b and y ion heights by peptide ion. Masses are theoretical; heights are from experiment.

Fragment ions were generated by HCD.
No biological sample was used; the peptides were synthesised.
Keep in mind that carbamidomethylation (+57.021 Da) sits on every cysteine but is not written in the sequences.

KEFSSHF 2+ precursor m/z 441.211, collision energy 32
166.09,41 (y1)
258.14,12 (b2)
303.15,100 (y2)
390.18,23 (y3)
477.21,44 (y4)
579.28,33 (b5)
624.28,76 (y5)
716.34,15 (b6)
753.32,73 (y6)

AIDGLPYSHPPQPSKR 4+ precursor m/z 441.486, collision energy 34
175.12,15 (y1)
185.13,12 (b2)
244.15,2 (y4++)
300.16,1 (b3)
356.71,8 (y6++)
357.18,2 (b4)
390.25,2 (y3)
405.24,52 (y7++)
431.89,25 (y11+++)
473.76,9 (y8++)
487.30,26 (y4)
517.28,13 (y9++)
567.31,1 (b6)
598.81,19 (y10++)
615.36,4 (y5)
638.82,4 (b12++)
647.34,46 (y11++)
712.41,25 (y6)
809.46,100 (y7)
946.52,4 (y8)
1033.55,6 (y9)
1196.62,1 (y10)

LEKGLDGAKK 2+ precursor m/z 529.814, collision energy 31
147.11,54 (y1)
243.13,45 (b2)
275.21,7 (y2)
371.23,5 (b3)
403.27,21 (y4)
408.75,100 (y8++)
428.25,4 (b4)
473.27,31 (y9++)
518.29,10 (y5)
541.33,4 (b5)
631.38,8 (y6)
656.36,9 (b6)
688.40,74 (y7)
784.42,8 (b8)
816.49,57 (y8)
912.51,13 (b9)
945.54,11 (y9)

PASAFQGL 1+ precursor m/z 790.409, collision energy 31
169.10,36 (b2)
256.13,72 (b3)
317.18,23 (y3)
327.17,100 (b4)
464.25,15 (y4)
474.23,53 (b5)
602.29,38 (b6)

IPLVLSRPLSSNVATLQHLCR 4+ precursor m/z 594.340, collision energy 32
175.12,18 (y1)
211.14,68 (b2)
293.15,20 (y4++)
324.23,14 (b3)
335.15,10 (y2)
448.23,16 (y3)
464.25,18 (y7++)
499.76,12 (y8++)
585.29,50 (y4)
613.66,12 (y16+++)
651.35,88 (y17+++)
684.38,100 (y18+++)
713.35,41 (y5)
722.07,43 (y19+++)
754.42,36 (y20+++)
798.42,15 (y14++)
826.44,24 (y6)
876.47,11 (y15++)
927.48,35 (y7)
976.53,12 (y17++)
998.52,29 (y8)
1026.06,27 (y18++)

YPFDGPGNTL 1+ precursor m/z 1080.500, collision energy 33
261.12,40 (b2)
408.19,13 (b3)
501.27,100 (y5)
523.22,40 (b4)
558.29,56 (y6)
580.24,22 (b5)
673.32,9 (y7)
734.31,9 (b7)
820.38,11 (y8)
848.36,21 (b8)
917.44,39 (y9)
949.41,10 (b9)

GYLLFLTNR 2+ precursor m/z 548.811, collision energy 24
221.09,21 (b2)
334.18,65 (b3)
382.23,5 (y6++)
390.21,29 (y3)
438.77,15 (y7++)
447.26,21 (b4)
503.29,80 (y4)
594.33,15 (b5)
650.36,100 (y5)
763.45,36 (y6)
876.53,9 (y7)

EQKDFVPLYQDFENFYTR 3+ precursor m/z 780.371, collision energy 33
175.12,18 (y1)
258.11,7 (b2)
276.17,21 (y2)
386.20,3 (b3)
422.71,6 (b7++)
439.23,30 (y3)
479.26,1 (b8++)
501.23,6 (b4)
560.79,1 (b9++)
586.30,26 (y4)
610.27,1 (y9++)
648.30,10 (b5)
691.80,1 (y10++)
700.34,59 (y5)
747.37,37 (b6)
796.87,17 (y12++)
829.38,55 (y6)
957.50,22 (b8)
976.45,72 (y7)
977.45,33 (y15++)
1091.48,100 (y8)
1120.57,7 (b9)
1219.54,48 (y9)
1363.65,1 (b11)
1382.60,29 (y10)
1495.69,5 (y11)
1592.74,1 (y12)

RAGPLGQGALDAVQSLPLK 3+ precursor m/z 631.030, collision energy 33
147.11,18 (y1)
191.61,2 (b4++)
248.16,1 (b5++)
260.20,8 (y2)
276.67,6 (b6++)
285.17,7 (b3)
340.70,9 (b7++)
343.22,2 (y6++)
357.25,100 (y3)
369.21,41 (b8++)
382.22,6 (b4)
392.75,3 (y7++)
404.72,17 (b9++)
461.27,7 (b10++)
470.33,18 (y4)
495.30,35 (b5)
518.78,18 (b11++)
552.33,22 (b6)
554.30,15 (b12++)
557.37,26 (y5)
603.83,2 (b13++)
667.86,1 (b14++)
680.38,27 (b7)
685.42,38 (y6)
711.38,3 (b15++)
737.41,49 (b8)
784.49,28 (y7)
808.44,74 (b9)
855.53,21 (y8)
921.53,11 (b10)
970.56,48 (y9)
1036.55,19 (b11)
1083.64,22 (y10)
1107.59,20 (b12)
1154.68,3 (y11)
1206.66,8 (b13)
1211.70,5 (y12)

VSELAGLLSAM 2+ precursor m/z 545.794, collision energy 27
150.06,100 (y1)
187.11,14 (b2)
221.10,56 (y2)
308.13,30 (y3)
316.15,10 (b3)
421.21,23 (y4)
429.23,14 (b4)
557.29,19 (b6)
662.35,7 (y7)
670.38,62 (b7)
783.46,14 (b8)
870.49,9 (b9)